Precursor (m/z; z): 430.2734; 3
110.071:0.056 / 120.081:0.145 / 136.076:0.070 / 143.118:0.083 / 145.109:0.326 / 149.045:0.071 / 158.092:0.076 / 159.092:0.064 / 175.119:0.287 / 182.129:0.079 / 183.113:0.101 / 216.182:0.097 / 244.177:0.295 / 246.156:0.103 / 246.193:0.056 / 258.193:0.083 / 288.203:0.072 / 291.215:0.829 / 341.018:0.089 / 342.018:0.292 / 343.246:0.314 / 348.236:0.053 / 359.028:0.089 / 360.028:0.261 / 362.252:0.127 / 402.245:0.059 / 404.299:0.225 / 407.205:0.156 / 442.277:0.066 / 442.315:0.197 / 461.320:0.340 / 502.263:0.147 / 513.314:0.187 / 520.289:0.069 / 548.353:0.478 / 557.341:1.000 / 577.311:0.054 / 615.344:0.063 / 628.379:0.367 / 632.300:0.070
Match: (itraq4)-VVVDALSGLK(itraq4) (confidence 0.99)
Modified residues: an iTRAQ 4-plex tag on the N-terminus and an iTRAQ 4-plex tag on K10 | Chemical formula: C53[13C]6H105N13[15N]2O16 | Calculated mass: 1287.8006 Da | Error: -1.7 ppm | Backbone bonds with an ion: 9 of 9 | From protein: Creatine kinase U-type, mitochondrial (Ckmt1, P30275) | Protein's organism: Mus musculus | Precursor neutral mass: 1287.798 Da
Peak annotations:
mz,ion
291.215,y1
404.299,y2
461.320,y3
548.353,y4
244.177,b1
343.246,b2
442.315,b3
557.341,b4
628.379,b5
216.182,a1
145.109,tag ion

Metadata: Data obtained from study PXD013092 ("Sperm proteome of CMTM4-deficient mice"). The sample under study is from Mus musculus. The sample: material: sperm; itraq mix: Cmtm4 knockout and wild type. Protein cleavage by trypsin. For these measurements the instrument was Q Exactive.